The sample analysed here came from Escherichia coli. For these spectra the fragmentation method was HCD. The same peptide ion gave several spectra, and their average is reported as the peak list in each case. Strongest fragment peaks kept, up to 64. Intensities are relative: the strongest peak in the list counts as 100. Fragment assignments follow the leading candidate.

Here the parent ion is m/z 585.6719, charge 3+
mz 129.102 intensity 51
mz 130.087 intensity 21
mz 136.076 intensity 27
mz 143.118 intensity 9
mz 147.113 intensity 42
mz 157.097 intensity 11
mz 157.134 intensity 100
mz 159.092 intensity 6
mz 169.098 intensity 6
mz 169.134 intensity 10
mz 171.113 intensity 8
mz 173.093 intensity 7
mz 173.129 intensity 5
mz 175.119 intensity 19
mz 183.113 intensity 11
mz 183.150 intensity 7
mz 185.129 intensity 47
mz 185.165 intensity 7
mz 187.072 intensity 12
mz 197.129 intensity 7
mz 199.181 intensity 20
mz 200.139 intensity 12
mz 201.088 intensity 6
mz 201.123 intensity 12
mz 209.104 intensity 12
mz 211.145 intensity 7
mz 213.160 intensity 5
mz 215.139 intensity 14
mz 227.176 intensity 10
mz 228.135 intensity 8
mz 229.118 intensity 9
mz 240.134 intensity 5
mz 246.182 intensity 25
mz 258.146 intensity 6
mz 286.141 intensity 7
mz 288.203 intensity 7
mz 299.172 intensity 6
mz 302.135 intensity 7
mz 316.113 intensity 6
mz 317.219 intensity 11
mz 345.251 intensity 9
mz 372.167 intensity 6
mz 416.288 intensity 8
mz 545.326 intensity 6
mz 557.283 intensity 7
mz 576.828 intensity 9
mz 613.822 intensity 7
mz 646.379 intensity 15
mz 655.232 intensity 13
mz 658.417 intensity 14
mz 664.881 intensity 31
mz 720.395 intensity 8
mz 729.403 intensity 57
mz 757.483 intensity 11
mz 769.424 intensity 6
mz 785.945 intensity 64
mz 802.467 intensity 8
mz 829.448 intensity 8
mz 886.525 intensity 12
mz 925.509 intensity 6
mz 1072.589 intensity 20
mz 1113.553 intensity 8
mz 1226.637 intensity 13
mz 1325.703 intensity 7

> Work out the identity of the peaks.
{"129.102": "y(1)-H2O", "130.087": "y(1)-NH3", "147.113": "y(1)", "157.097": "internal GV", "157.134": "a(2)", "173.093": "internal TA", "173.129": "y(3) 2+", "183.113": "internal VT-H2O", "185.129": "b(2)", "187.072": "internal EG", "199.181": "internal LI-CO", "201.088": "internal AE", "201.123": "internal VT", "227.176": "internal LI", "229.118": "internal EV", "240.134": "internal GVT-H2O", "246.182": "y(2)", "258.146": "internal GVT", "286.141": "internal EGV", "302.135": "internal TAE", "345.251": "y(3)", "545.326": "y(5)", "646.379": "y(6)", "664.881": "y(12) 2+", "720.395": "y(13)-H2O 2+", "729.403": "y(13) 2+", "785.945": "y(14) 2+", "802.467": "y(8)"}

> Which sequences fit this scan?
ALIEQRLEGVTAEVVK - 99%

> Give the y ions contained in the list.
y1, y2, y3, y5, y6, y8, y12, y13 and y14.

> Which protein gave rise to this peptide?
Endoribonuclease YicC (yicC, P23839), residues 154 to 169.

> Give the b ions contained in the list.
b2.